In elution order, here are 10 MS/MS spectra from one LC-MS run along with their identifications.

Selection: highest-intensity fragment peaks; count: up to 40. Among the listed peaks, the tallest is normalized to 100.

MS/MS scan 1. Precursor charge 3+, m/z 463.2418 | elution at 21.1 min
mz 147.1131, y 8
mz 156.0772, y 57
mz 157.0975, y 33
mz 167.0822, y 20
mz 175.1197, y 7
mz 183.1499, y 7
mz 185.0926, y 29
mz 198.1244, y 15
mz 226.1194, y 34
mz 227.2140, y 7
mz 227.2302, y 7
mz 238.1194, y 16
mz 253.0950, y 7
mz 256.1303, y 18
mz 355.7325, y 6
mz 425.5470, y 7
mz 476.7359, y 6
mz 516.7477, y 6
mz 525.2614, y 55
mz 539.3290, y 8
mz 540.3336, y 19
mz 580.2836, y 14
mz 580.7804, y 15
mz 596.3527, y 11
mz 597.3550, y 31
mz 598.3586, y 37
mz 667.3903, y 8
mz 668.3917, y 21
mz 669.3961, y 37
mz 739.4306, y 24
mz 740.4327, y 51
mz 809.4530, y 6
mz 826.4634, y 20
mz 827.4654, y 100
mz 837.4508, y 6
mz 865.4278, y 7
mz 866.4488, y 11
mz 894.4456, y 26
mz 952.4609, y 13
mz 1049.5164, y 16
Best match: LPQPSSGRPSPQH (fairly confident, 90%)
Peak assignments: 156.0772 y1, 183.1499 a2, 425.5470 y12+++, 476.7359 y9++, 516.7477 y10-NH3++, 525.2614 y10++, 580.2836 y11-H2O++, 580.7804 y11-NH3++, 865.4278 y8, 952.4609 y9, 1049.5164 y10

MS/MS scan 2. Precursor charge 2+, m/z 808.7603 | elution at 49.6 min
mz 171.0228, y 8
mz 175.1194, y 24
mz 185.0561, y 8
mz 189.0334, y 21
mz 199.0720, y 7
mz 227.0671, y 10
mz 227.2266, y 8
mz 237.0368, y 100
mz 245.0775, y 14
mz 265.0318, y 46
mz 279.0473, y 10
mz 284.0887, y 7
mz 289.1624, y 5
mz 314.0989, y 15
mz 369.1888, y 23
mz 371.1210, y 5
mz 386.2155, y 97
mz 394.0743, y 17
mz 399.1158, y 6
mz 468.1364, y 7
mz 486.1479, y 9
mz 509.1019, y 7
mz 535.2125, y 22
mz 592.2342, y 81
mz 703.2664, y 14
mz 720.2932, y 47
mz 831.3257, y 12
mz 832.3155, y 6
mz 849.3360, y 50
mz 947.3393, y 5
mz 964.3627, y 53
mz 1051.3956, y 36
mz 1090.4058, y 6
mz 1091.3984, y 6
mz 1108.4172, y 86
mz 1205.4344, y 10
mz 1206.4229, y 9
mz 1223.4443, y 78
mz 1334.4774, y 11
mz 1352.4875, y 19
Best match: DC[+45.9877]EDGSDEQGC[+45.9877]PNR (fairly confident, 90%)
Peak assignments: 175.1194 y1, 227.0671 int. ED-H2O, 237.0368 a2, 245.0775 int. ED, 265.0318 b2, 279.0473 int. C[+45.9877]E, 289.1624 y2, 369.1888 y3-NH3, 386.2155 y3, 394.0743 b3, 509.1019 b4, 535.2125 y4, 592.2342 y5, 703.2664 y6-NH3, 720.2932 y6, 831.3257 y7-H2O, 832.3155 y7-NH3, 849.3360 y7, 947.3393 y8-NH3, 964.3627 y8, 1051.3956 y9, 1090.4058 y10-H2O, 1091.3984 y10-NH3, 1108.4172 y10, 1205.4344 y11-H2O, 1206.4229 y11-NH3, 1223.4443 y11, 1334.4774 y12-H2O, 1352.4875 y12

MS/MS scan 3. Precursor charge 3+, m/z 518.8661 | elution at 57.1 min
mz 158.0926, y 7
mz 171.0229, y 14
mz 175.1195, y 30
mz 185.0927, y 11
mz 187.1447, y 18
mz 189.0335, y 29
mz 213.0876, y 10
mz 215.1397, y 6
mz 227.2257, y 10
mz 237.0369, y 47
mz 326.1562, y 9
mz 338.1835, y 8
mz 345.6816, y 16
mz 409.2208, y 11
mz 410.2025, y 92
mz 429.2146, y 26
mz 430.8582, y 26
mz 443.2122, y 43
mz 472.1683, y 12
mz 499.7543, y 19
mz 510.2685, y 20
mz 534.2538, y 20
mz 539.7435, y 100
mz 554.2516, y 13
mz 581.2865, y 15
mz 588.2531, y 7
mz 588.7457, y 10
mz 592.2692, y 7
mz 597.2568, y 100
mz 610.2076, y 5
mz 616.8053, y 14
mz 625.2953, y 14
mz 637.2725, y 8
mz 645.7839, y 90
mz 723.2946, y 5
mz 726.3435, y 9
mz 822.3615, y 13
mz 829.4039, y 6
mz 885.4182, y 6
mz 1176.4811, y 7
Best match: DC[+45.9877]PDGSDERPC[+45.9877]LR (fairly confident, 90%)
Peak assignments: 158.0926 y1-NH3, 175.1195 y1, 185.0927 int. PD-CO, 213.0876 int. PD, 237.0369 a2, 345.6816 y5++, 410.2025 y6++, 430.8582 y11+++, 472.1683 int. PDGSD, 534.2538 y4, 539.7435 y9++, 588.2531 y10-H2O++, 588.7457 y10-NH3++, 597.2568 y10++, 637.2725 y11-NH3++, 645.7839 y11++, 1176.4811 y10-NH3
Likely interfering peptide: RHEMPPHIYAITDTAYR (4+), giving 338.1835 y2, 409.2208 y3, 510.2685 y4, 554.2516 b4, 625.2953 y5, 726.3435 y6, 885.4182 b7

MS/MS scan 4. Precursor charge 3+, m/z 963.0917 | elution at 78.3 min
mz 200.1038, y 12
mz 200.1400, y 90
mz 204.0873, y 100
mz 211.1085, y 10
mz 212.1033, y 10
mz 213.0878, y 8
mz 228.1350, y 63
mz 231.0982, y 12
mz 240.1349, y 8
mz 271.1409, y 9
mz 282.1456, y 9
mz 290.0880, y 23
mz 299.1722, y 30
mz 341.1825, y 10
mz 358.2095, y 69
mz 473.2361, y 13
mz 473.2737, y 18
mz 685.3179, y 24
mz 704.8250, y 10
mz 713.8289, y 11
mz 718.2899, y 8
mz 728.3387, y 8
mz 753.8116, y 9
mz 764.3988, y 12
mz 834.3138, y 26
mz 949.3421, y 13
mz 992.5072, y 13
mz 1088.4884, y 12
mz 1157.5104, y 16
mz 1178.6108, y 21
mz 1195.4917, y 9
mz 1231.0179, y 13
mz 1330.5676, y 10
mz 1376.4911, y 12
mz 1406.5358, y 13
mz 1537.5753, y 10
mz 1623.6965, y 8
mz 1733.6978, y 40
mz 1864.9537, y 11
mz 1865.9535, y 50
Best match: NLAQAYIENHPVMGTNNADC[+45.9877]PDDPNK (fairly confident, 90%)
Peak assignments: 200.1038 int. AQ, 200.1400 a2, 211.1085 b2-NH3, 212.1033 int. PN, 213.0878 int. PD, 228.1350 b2, 271.1409 int. AQA, 282.1456 b3-NH3, 299.1722 b3, 341.1825 y3-NH3, 358.2095 y3, 473.2361 y4, 685.3179 y6, 834.3138 y7, 949.3421 y8, 1195.4917 y21++, 1231.0179 y22++, 1330.5676 y24++, 1406.5358 y13, 1537.5753 y14, 1733.6978 y16

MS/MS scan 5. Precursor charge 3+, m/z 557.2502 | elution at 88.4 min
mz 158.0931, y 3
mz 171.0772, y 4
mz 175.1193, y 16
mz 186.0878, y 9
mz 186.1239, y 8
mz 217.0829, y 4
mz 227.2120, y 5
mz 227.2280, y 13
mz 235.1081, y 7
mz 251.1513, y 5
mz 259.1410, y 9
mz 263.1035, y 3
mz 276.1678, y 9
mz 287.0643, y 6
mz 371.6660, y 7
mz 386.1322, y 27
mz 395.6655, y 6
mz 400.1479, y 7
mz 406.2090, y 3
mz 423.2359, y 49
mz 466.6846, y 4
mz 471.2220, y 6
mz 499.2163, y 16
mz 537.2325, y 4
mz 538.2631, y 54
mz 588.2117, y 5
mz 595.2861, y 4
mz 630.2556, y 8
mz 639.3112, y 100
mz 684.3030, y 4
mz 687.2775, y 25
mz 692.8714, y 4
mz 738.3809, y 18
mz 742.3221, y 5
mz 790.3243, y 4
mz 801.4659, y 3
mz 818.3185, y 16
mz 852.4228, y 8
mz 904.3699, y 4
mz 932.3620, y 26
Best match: VC[+45.9877]HLMGMNVTDFTR (fairly confident, 90%)
Peak assignments: 158.0931 y1-NH3, 175.1193 y1, 217.0829 int. TD, 235.1081 int. DF-CO, 251.1513 int. HL, 259.1410 y2-NH3, 263.1035 int. DF, 276.1678 y2, 287.0643 int. C[+45.9877]H, 386.1322 b3, 400.1479 int. C[+45.9877]HL, 406.2090 y3-NH3, 423.2359 y3, 466.6846 b8++, 471.2220 a4, 499.2163 b4, 538.2631 y4, 630.2556 b5, 639.3112 y5, 687.2775 b6, 738.3809 y6, 790.3243 a7, 818.3185 b7, 852.4228 y7, 904.3699 a8, 932.3620 b8

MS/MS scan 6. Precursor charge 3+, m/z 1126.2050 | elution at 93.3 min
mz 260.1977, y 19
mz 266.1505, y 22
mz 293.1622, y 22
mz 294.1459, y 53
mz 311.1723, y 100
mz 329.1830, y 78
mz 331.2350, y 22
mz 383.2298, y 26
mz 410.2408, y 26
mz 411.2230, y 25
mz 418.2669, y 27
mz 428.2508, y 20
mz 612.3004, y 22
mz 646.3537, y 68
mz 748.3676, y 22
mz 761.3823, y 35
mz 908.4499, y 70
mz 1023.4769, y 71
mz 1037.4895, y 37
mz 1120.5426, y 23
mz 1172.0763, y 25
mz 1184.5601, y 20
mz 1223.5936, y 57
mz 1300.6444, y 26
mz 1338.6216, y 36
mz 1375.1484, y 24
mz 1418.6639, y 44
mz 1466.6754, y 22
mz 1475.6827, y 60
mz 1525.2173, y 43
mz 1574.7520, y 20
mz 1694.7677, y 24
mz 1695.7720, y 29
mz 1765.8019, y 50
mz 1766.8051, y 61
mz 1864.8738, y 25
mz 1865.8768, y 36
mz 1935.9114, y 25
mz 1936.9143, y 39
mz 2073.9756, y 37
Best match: QTVVNSC[+45.9877]GTVGLVHAVANNQDSIDFDNNSALK (fairly confident, 90%)
Peak assignments: 260.1977 y2, 311.1723 b3-H2O, 329.1830 b3, 331.2350 y3, 410.2408 b4-H2O, 411.2230 b4-NH3, 418.2669 y4, 428.2508 b4, 612.3004 y11++, 646.3537 y6, 761.3823 y7, 908.4499 y8, 1023.4769 y9, 1223.5936 y11, 1338.6216 y12, 1466.6754 y13, 1694.7677 y15, 1695.7720 y15 iso1, 1765.8019 y16, 1766.8051 y16 iso1, 1864.8738 y17, 1865.8768 y17 iso1, 1935.9114 y18, 1936.9143 y18 iso1

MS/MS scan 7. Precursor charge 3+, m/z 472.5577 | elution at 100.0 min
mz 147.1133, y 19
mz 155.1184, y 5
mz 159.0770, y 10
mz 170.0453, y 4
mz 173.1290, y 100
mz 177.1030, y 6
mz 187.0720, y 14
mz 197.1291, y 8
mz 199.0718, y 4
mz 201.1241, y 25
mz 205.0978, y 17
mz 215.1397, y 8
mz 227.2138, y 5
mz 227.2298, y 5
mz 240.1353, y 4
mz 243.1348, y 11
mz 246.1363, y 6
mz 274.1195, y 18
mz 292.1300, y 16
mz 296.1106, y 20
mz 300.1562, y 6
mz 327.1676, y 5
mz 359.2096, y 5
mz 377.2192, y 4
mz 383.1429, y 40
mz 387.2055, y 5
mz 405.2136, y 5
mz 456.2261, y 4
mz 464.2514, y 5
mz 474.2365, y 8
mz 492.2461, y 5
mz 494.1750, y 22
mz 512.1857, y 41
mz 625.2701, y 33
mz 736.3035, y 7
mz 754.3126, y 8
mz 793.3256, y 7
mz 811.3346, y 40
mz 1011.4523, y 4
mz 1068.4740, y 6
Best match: SLFGSIGEIESC[+45.9877]K (fairly confident, 90%)
Peak assignments: 147.1133 y1, 159.0770 int. GE-CO, 173.1290 a2, 177.1030 int. FG-CO, 187.0720 int. GE, 201.1241 b2, 205.0978 int. FG, 215.1397 int. EI-CO, 243.1348 int. EI, 274.1195 int. FGS-H2O, 292.1300 int. FGS, 296.1106 y2, 300.1562 int. IGE, 377.2192 a4, 383.1429 y3, 387.2055 b4-H2O, 405.2136 b4, 464.2514 a5, 474.2365 b5-H2O, 492.2461 b5, 494.1750 y4-H2O, 512.1857 y4, 625.2701 y5, 736.3035 y6-H2O, 754.3126 y6, 793.3256 y7-H2O, 811.3346 y7, 1011.4523 y9, 1068.4740 y10

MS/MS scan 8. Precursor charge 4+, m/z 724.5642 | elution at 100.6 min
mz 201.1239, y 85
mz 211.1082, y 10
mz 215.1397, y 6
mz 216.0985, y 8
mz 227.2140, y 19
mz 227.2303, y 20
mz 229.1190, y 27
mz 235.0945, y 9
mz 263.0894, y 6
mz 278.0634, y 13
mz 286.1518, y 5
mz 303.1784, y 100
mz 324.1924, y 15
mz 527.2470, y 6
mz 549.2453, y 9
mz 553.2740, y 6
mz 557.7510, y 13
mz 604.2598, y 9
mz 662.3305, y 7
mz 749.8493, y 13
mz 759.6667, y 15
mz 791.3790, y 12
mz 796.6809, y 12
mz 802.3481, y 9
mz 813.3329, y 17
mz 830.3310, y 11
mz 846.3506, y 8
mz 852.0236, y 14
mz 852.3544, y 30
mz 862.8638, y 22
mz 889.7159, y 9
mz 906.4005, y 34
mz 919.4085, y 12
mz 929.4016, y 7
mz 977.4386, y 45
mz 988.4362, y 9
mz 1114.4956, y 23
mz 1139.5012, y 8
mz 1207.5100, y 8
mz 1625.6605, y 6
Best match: EVLC[+45.9877]QSTNHIVSQC[+45.9877]FHADELMDQR (fairly confident, 90%)
Peak assignments: 201.1239 a2, 211.1082 b2-H2O, 216.0985 int. QS, 229.1190 b2, 235.0945 int. LC[+45.9877]-CO, 263.0894 int. LC[+45.9877], 278.0634 int. C[+45.9877]Q, 286.1518 y2-NH3, 303.1784 y2, 324.1924 b3-H2O, 549.2453 y4, 557.7510 y9++, 662.3305 y5, 759.6667 y19+++, 791.3790 y6, 802.3481 y20+++, 813.3329 y13++, 852.0236 y21+++, 852.3544 y21+++ iso1, 862.8638 y14++, 889.7159 y22+++, 906.4005 y7, 919.4085 y15++, 977.4386 y8, 1114.4956 y9, 1625.6605 y13

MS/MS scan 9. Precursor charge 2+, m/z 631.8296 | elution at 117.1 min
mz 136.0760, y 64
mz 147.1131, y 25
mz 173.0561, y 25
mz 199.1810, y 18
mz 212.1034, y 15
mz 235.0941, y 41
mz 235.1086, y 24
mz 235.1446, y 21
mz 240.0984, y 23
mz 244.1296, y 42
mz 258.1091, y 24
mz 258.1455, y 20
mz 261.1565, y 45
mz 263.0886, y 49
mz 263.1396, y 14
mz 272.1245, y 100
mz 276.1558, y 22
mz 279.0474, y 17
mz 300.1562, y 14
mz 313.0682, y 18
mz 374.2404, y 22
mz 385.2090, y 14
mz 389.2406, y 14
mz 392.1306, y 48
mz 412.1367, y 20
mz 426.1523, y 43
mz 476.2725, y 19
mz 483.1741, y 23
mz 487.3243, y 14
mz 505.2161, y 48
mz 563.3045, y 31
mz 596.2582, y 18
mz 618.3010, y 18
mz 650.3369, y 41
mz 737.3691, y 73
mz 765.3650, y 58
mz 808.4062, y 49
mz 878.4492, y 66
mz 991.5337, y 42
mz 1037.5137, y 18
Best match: DGVILC[+45.9877]ELINK (fairly confident, 90%)
Peak assignments: 147.1131 y1, 173.0561 b2, 244.1296 a3, 261.1565 y2, 272.1245 b3, 374.2404 y3, 385.2090 b4, 392.1306 int. LC[+45.9877]E, 487.3243 y4, 505.2161 int. ILC[+45.9877]E, 765.3650 y6, 878.4492 y7, 991.5337 y8

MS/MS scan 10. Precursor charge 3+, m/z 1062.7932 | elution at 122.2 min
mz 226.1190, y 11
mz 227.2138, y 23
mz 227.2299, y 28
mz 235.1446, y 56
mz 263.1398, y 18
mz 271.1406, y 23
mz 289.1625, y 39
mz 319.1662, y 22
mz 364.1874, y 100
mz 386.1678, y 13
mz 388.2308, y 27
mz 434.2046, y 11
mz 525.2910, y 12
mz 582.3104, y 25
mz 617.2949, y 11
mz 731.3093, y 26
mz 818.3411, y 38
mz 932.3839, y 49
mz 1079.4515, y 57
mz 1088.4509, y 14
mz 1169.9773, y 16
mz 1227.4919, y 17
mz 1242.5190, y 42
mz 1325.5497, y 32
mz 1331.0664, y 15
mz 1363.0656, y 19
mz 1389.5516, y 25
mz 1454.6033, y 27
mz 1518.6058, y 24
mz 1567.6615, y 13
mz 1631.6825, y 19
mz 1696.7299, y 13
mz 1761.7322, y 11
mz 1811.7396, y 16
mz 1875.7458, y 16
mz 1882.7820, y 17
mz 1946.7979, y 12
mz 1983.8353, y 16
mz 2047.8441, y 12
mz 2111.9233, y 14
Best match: SIYVGNVDYGATADELEM[+15.9949]YFNSC[+45.9877]GHVNR (fairly confident, 90%)
Peak assignments: 235.1446 int. YV-CO, 263.1398 int. YV, 271.1406 int. VGN, 289.1625 y2, 364.1874 b3, 386.1678 int. GNVD, 388.2308 y3, 434.2046 int. YVGN, 525.2910 y4, 582.3104 y5, 617.2949 b6-NH3, 731.3093 y6, 818.3411 y7, 932.3839 y8, 1079.4515 y9, 1088.4509 y19++, 1169.9773 y20++, 1227.4919 y21++, 1242.5190 y10, 1325.5497 y23-NH3++, 1389.5516 y11, 1454.6033 y12-CH4SO, 1518.6058 y12, 1631.6825 y13, 1696.7299 y14-CH4SO, 1811.7396 y15-CH4SO, 1875.7458 y15, 1882.7820 y16-CH4SO, 1946.7979 y16, 1983.8353 y17-CH4SO, 2047.8441 y17

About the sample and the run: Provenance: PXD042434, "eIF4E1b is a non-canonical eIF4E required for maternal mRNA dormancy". The sample was sourced from Danio rerio. Anti-GFP agarose immunoprecipitation from oocyte or embryo lysates, on-bead tryptic digestion; nanoLC (PepMap C18, 120 min gradient) on Orbitrap Exploris 480 or Orbitrap Eclipse with FAIMS, data-dependent acquisition. The peptides result from digestion with trypsin. Tandem mass spectra were obtained by HCD.